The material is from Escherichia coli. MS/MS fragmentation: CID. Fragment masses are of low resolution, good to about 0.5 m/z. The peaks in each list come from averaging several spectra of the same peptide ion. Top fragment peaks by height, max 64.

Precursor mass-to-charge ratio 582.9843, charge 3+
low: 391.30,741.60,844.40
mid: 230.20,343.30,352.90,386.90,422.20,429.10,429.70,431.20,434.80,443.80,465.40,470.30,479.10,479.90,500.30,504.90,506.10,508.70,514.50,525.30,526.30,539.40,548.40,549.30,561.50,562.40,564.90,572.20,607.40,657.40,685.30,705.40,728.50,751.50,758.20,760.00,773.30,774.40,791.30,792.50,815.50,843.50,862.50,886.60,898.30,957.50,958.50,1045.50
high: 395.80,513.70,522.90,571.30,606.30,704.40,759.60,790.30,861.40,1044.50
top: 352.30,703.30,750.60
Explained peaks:
ion	m/z
y3 +SER	391.30
y5 +GT	549.30
y6 +G	606.30
y7 +P	703.30
y7²⁺	352.30
y8 +S	790.30
y8²⁺	395.80
y9 +A	861.40
y9²⁺	431.20
y11²⁺ +FL	561.50
y15²⁺	759.60
b2 +TK	230.20
b5 +PVL	539.40
b8 +SFL	886.60
b8²⁺	443.80
b9 +A	957.50
b10 +S	1044.50
b10²⁺	522.90
b11²⁺ +P	571.30
y7-H2O	685.30
y15-H2O²⁺	750.60
b9-H2O²⁺	470.30
b10-H2O²⁺	513.70
y6+i	607.40
y7+i	704.40
y8+i	791.30
y9+i	862.50
b9+i	958.50
b10+i	1045.50
Peptide matches:
1. TKPVLSFLASPGGTSER (confident, 99%)
PTMs: none
Molecular formula: C77H127N21O25
Explained intensity: 72%
Cleavages seen: 9 of 16
Taxon: Escherichia coli
Order not fixed by the main ion series: T1-K2, P3-L5, F7-L8, G13-T14, S15-R17